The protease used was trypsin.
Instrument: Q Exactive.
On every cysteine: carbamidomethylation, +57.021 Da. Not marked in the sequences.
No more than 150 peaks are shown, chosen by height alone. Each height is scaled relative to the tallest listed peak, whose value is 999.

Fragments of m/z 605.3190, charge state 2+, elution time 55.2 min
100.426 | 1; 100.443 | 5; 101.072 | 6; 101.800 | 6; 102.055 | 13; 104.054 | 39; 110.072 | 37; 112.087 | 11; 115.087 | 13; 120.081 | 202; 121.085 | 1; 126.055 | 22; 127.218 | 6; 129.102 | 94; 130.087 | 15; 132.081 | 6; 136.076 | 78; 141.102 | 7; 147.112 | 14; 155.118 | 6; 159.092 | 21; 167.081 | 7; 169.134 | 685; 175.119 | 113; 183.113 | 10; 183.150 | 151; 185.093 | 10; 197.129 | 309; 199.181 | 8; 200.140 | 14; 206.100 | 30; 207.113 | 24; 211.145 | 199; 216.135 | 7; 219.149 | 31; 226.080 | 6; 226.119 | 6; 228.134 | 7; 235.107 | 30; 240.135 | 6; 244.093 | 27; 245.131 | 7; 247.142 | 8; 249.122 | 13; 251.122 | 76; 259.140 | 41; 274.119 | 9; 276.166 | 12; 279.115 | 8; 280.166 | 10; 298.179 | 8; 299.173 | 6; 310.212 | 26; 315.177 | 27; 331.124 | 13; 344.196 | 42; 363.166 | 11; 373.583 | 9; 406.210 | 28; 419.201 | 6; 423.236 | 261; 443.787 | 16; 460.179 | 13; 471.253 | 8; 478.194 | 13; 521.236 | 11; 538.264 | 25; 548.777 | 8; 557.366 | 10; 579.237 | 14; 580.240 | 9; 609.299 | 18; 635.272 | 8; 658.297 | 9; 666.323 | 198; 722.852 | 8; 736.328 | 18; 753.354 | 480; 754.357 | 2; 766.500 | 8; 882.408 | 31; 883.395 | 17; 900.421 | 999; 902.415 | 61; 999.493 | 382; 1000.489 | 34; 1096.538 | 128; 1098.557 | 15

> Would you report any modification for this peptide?
No reportable modification.

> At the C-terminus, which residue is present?
R, arginine.

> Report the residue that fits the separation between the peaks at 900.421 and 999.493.
The distance between the peaks is 99.072, which fits the residue mass of valine (V), 99.068.

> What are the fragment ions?
y1	175.119
y2	276.166
y3	423.236
y4	538.264
y5	609.299
y6	666.323
y7	753.354
y8	900.421
y9	999.493
y10	1096.538
y10(2+)	548.777
b2	211.145
b3	310.212
y2-17	259.140
y3-17	406.210
y4-17	521.236
y7-17	736.328
y8-18	882.408
y8-17	883.395
a2	183.150
internal PV-28	169.134
internal PV	197.129
internal FS-28	207.113
internal VF-28	219.149
internal FS	235.107
internal GAD	244.093
internal VF	247.142
internal FT	249.122
internal SGAD	331.124
internal PVF	344.196
internal FSGA	363.166
R-17 immonium	112.087
F immonium	120.081
F immonium 13C	121.085
y7 13C	754.357
y9 13C	1000.489

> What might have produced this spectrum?
IPVFSGADFTR [99%]

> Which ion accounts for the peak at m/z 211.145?
The ion at m/z 211.145 is b2, corresponding to the first 2 residues (IP), charge 1+.

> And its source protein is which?
V-type ATP synthase subunit D (FUT82_04625, A0AAE6IT00, Treponema phagedenis), residues 94 to 104.

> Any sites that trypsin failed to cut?
Zero missed sites.

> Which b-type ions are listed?
b2 and b3.